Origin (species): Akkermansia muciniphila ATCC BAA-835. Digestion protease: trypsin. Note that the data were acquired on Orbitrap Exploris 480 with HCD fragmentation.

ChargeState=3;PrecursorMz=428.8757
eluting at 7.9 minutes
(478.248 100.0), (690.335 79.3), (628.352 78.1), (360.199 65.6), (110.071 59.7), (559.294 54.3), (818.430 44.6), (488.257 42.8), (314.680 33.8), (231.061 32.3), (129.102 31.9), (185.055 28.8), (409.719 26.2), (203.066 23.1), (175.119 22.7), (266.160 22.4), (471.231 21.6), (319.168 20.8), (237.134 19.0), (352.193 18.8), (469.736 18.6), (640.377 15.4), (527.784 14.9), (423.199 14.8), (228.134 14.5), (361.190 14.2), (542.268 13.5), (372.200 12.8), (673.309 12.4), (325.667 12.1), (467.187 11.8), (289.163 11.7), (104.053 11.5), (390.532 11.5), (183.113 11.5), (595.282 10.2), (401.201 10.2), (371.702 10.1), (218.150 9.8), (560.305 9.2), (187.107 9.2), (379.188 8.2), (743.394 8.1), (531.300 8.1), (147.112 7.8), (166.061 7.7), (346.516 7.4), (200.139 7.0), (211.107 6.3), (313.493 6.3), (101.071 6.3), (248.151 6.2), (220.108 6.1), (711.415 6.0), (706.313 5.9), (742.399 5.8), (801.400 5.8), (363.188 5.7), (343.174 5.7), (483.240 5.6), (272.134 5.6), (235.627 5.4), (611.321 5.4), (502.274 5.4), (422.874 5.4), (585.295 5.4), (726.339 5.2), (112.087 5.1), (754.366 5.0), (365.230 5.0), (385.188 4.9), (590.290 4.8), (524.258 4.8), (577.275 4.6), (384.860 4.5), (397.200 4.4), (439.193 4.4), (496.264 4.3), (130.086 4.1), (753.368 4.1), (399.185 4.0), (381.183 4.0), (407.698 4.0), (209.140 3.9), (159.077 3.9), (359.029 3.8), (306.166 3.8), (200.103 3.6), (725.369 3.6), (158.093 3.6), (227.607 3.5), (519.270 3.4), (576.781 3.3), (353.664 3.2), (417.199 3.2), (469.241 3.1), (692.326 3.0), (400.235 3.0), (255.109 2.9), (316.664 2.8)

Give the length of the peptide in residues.
It contains 11 residues.

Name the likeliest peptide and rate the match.
DDVHKMAQANR
ID confidence: firm
Runners-up: -

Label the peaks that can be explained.
Q immonium = 101.071, M immonium = 104.053, H immonium = 110.071, R-NH3 immonium = 112.087, y1-NH3 = 158.093, y1 = 175.119, AQ internal = 200.103, a2 = 203.066, VH-CO internal = 209.140, b2 = 231.061, VH internal = 237.134, HK internal = 266.160, y2-NH3 = 272.134, y2 = 289.163, y8(3+) = 319.168, y3-NH3 = 343.174, y9(3+) = 352.193, y3 = 360.199, VHK internal = 365.230, y10(3+) = 390.532, HKM internal = 397.200, b7(2+) = 399.185, y7-NH3(2+) = 401.201, y7(2+) = 409.719, precursor-H2O(3+) = 422.874, precursor-NH3(3+) = 423.199, a4 = 439.193, b4 = 467.187, y8-NH3(2+) = 469.736, y4-NH3 = 471.231, y8(2+) = 478.248, y4 = 488.257, y9-NH3(2+) = 519.270, y9(2+) = 527.784, y5-NH3 = 542.268, y5 = 559.294, y10-NH3(2+) = 576.781, b5-H2O = 577.275, y10(2+) = 585.295, b5 = 595.282, y6-NH3 = 673.309, y6 = 690.335, y7-NH3 = 801.400, y7 = 818.430